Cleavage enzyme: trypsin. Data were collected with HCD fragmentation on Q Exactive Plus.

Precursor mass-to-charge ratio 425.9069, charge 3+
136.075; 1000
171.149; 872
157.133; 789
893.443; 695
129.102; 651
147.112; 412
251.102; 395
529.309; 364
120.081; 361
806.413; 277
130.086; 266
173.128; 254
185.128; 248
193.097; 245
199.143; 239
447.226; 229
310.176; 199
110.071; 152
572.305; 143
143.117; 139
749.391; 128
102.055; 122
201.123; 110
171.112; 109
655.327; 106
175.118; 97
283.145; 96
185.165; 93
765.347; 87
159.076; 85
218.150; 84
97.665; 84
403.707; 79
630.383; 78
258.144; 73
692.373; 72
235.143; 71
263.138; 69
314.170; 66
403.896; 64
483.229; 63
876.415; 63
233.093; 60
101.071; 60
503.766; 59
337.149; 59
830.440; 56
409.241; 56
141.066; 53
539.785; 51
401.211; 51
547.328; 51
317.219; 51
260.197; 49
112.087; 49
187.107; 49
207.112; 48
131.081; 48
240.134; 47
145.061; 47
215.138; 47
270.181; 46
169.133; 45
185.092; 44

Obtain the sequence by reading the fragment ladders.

A neutral mass of 1274.699 Da follows from the precursor at m/z 425.9069 with charge 3+.

The y ions, taken from the C-terminus, build up from water plus a proton (19.018):
y1 147.112: +128.094 = K
y(n) 529.309: +382.197 = a gap that this step does not resolve
y(n) 692.373: +163.064 = Y
y(n) 749.391: +57.018 = G
y(n) 806.413: +57.022 = G
y(n) 893.443: +87.030 = S
Between the last y ion and the whole peptide (MH+): 382.26 = a gap that this step does not resolve

For the b series, read from the N-terminus and start from a proton (1.007):
b2 199.143: +198.136 = possibly V + V
b3 270.181: +71.038 = A

b 270.181 plus y 893.443 differs from the neutral mass plus two protons by 113.09 = L/I

From these steps alone: [gap 198.136]ALSGGY[gap 382.197]K. Any L could be I.

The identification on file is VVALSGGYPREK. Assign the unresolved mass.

- VV: calculated 198.137, observed 198.136
- PRE: calculated 382.196, observed 382.197
Its calculated mass is 1274.698 Da, and the precursor gives 1274.699.

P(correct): 0.99
Fragment matches: y1 147.11, y4 529.31, y5 692.37, y6 749.39, y7 806.41, y7^2+ 403.71, y8 893.44, y8^2+ 447.23, y9^2+ 503.77, b2 199.14, b3 270.18, y1-H2O 129.10, y1-NH3 130.09, y2-H2O 258.14, y8-NH3 876.42, a2 171.15, internal-VA-CO 143.12, internal-SG 145.06, internal-AL-CO 157.13, internal-VA 171.11, internal-LS-CO 173.13, internal-AL 185.13, internal-LS 201.12, Imm-E 102.06, Imm-R-NH3 112.09, Imm-Y 136.08